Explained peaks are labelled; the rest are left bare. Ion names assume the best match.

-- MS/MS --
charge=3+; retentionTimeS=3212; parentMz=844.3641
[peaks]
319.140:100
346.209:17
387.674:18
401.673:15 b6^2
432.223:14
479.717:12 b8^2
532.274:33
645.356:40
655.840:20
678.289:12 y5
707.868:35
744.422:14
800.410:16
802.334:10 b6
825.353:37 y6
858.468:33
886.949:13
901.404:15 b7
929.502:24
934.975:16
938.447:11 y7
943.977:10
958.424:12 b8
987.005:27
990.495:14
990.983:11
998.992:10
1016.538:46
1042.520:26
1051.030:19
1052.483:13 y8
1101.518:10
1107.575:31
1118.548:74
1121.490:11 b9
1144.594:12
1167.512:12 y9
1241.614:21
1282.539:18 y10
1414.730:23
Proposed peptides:
#1 HHHENFVGYQDDNLFQDEMR [0.99]
Mods: none; Calculated monoisotopic mass: 2530.0720 Da; Precursor error: -0.6 ppm; Cleavages seen: 10 of 19; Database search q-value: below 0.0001; Species: Mus musculus; Order not fixed by the main ion series: H1-F6, Q16-R20

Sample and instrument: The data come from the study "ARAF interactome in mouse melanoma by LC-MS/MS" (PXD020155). Sample organism: Mus musculus. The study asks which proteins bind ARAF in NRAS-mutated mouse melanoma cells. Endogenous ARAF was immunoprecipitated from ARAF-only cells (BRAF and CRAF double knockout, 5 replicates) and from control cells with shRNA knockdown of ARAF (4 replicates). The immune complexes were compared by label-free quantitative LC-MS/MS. Sample details: strain: NRAS-mutated mouse melanoma cells; material: cultured melanoma cells; medium: HAM F-12 with 10% fetal bovine serum; extract: anti-ARAF immunoprecipitation, on-bead tryptic digest. The peptides result from digestion with trypsin. Acquisition details: instrument Q Exactive HF-X, fragmentation HCD.